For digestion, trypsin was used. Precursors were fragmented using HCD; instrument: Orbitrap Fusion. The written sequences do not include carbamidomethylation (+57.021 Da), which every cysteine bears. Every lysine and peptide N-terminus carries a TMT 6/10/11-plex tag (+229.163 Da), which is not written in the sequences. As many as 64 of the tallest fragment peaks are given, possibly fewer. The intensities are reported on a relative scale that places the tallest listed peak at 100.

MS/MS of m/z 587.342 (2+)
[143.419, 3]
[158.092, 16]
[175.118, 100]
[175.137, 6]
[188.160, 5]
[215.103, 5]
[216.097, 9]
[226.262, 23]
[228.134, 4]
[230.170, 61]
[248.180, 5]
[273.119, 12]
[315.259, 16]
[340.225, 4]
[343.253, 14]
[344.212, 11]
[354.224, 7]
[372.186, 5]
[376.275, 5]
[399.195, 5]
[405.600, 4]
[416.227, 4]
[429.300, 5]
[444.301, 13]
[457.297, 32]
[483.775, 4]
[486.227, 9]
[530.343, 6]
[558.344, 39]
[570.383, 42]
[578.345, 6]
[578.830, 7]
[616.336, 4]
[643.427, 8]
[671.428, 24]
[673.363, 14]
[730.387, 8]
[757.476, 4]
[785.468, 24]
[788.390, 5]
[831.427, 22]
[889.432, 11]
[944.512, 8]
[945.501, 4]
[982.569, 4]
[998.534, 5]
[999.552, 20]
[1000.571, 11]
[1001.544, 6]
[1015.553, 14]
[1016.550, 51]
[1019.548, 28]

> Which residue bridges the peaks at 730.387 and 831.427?
Delta = 101.040; match: threonine (T) (residue mass 101.048).

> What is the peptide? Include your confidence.
1. LTNLNVDR - 98%

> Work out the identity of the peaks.
175.118 [y1] | 616.336 [y5] | 730.387 [y6] | 831.427 [y7] | 343.253 [b1] | 444.301 [b2] | 558.344 [b3] | 671.428 [b4] | 785.468 [b5] | 999.552 [b7] | 158.092 [y1-NH3] | 273.119 [y2-NH3] | 372.186 [y3-NH3] | 486.227 [y4-NH3] | 315.259 [a1] | 530.343 [a3] | 757.476 [a5] | 578.345 [parent-H2O++] | 578.830 [parent-NH3++] | 215.103 [int(VD)] | 216.097 [int(TN)] | 228.134 [int(NL)] | 230.170 [intact tag]